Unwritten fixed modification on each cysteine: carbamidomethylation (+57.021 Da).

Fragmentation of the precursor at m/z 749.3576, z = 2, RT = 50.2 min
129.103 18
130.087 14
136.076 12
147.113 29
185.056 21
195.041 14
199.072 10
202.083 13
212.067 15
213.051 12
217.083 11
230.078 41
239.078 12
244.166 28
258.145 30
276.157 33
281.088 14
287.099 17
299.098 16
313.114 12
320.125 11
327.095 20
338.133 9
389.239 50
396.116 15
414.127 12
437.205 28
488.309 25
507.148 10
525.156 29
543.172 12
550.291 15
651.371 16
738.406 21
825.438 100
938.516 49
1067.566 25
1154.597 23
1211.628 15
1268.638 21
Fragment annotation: y1-18 = 129.103 | y1-17 = 130.087 | immonium Y = 136.076 | y1 = 147.113 | internal SE-18 = 199.072 | a2 = 202.083 | b2-18 = 212.067 | b2-17 = 213.051 | internal SE = 217.083 | b2 = 230.078 | y2-18 = 258.145 | y2 = 276.157 | b3 = 287.099 | internal SSY-18 = 320.125 | b4-17 = 327.095 | internal SSY = 338.133 | y3 = 389.239 | b5-17 = 414.127 | internal SSYV = 437.205 | y4 = 488.309 | b6-17 = 543.172 | y5 = 651.371 | y6 = 738.406 | y7 = 825.438 | y8 = 938.516 | y9 = 1067.566 | y10 = 1154.597 | y11 = 1211.628 | y12 = 1268.638
First choice: DNGGSEISSYVIEK (very high)
Modified residues: none
Formula: C63H100N16O26
Calculated monoisotopic mass: 1496.6995 Da
Mass error: +0.8 ppm
Explained intensity: 79%
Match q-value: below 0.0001
Protein: Bent, isoform F (bt, D1YSG0)
Protein positions: 5984-5997
Order taken from the database: D1-N2

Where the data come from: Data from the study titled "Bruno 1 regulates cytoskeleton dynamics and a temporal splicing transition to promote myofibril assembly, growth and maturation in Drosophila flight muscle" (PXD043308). Sample origin: Drosophila melanogaster. Experimental condition: material: flight muscle. The peptides come from proteins digested with trypsin. Spectra were acquired by HCD fragmentation; the instrument was Q Exactive HF.